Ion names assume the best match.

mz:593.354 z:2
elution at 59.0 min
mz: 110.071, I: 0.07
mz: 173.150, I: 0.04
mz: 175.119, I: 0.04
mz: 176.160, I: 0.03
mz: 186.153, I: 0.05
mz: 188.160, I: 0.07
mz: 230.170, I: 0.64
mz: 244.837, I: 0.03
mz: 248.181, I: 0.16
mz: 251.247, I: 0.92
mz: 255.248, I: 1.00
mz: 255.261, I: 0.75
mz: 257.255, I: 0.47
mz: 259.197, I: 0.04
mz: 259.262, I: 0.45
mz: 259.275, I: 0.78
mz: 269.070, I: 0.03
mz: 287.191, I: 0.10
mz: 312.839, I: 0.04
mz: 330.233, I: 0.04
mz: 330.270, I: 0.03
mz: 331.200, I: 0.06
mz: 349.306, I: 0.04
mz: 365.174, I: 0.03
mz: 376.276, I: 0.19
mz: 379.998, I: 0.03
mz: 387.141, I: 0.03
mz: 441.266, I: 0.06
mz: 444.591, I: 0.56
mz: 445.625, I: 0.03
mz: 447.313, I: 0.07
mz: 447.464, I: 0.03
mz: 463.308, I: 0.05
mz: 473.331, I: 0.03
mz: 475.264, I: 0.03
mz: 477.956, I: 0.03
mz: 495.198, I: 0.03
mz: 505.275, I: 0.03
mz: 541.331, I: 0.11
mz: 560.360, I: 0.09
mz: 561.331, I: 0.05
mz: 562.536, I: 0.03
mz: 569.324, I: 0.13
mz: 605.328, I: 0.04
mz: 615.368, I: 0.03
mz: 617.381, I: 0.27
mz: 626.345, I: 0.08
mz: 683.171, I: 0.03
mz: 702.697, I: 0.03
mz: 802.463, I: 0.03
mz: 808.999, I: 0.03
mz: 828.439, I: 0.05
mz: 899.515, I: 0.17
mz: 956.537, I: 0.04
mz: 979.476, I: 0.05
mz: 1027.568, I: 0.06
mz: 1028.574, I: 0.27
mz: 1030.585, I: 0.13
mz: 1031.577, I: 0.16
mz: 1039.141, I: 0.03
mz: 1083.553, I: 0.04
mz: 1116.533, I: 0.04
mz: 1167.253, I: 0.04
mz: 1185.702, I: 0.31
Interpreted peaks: y1 376.276 | y2 463.308 | y3 560.360 | y4 617.381 | y6 802.463 | y7 899.515 | b1 287.191 | b3 441.266 | b4 569.324 | b5 626.345 | a1 259.197 | a4 541.331 | parent 1185.702 | tag ion 230.170
Best match: [+229.1629]-GPGQGPSK[+229.1629], 90%
PTMs: a TMT 6/10/11-plex tag on the N-terminus and a TMT 6/10/11-plex tag on K8
Calculated monoisotopic mass: 1184.6919 Da
Intensity explained: 24%
Backbone bonds with an ion: 7 of 7
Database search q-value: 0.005
Species: Mytilus galloprovincialis
Cleavage: one end was not made by the enzyme
Residues the ladder does not order: none

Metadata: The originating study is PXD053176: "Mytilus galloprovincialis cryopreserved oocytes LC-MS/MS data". The biological material was derived from Mytilus galloprovincialis. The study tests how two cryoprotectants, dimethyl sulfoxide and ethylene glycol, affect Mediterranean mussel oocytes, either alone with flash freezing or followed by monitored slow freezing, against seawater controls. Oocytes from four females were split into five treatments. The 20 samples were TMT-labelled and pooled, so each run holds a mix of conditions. The sample: material: oocytes; multiplexed conditions: seawater control, DMSO 1.5 M, ethylene glycol 1.5 M, each cryoprotectant with flash freezing or monitored slow freezing; fraction: 5. Proteins were proteolysed with trypsin. Acquisition instrument: LTQ Orbitrap Elite.